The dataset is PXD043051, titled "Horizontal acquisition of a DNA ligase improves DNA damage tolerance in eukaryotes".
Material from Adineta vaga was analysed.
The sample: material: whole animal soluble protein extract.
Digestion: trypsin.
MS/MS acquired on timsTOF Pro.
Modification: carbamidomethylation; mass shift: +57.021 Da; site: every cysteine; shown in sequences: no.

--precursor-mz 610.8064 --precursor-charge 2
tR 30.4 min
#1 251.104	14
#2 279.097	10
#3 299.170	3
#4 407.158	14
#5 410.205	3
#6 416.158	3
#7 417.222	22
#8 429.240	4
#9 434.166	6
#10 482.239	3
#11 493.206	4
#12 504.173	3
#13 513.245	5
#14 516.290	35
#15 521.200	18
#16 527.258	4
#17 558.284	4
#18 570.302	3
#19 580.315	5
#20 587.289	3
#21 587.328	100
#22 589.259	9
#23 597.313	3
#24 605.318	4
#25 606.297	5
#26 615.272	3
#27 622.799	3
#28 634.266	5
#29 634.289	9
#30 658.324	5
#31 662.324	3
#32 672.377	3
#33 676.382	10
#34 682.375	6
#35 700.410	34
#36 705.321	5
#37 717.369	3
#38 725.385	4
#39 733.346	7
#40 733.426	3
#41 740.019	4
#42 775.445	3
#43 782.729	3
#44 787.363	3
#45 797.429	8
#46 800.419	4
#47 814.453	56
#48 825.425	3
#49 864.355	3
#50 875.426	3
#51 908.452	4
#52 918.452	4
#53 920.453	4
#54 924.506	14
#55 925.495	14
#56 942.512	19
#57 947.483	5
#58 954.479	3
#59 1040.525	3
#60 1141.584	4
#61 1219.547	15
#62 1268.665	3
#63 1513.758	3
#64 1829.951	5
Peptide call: DYQNIAVNGAR
Confidence: 99%
Mods: none | Elemental formula: C51H81N17O18 | Error: +3.0 ppm | Explained intensity: 65% | Neutral mass: 1219.598 Da | Residues the ladder does not order: D1-Y2, N8-R11
Marked peaks:
ion	m/z
y4	417.222
y5	516.290
y6	587.328
y7	700.410
y8	814.453
y9	942.512
b2	279.097
b3	407.158
b4	521.200
b5	634.289
b6	705.321
y6-NH3	570.302
y8-NH3	797.429
y9-NH3	925.495
b4-NH3	504.173
b7-NH3	787.363
a2	251.104
a4	493.206
int NIA	299.170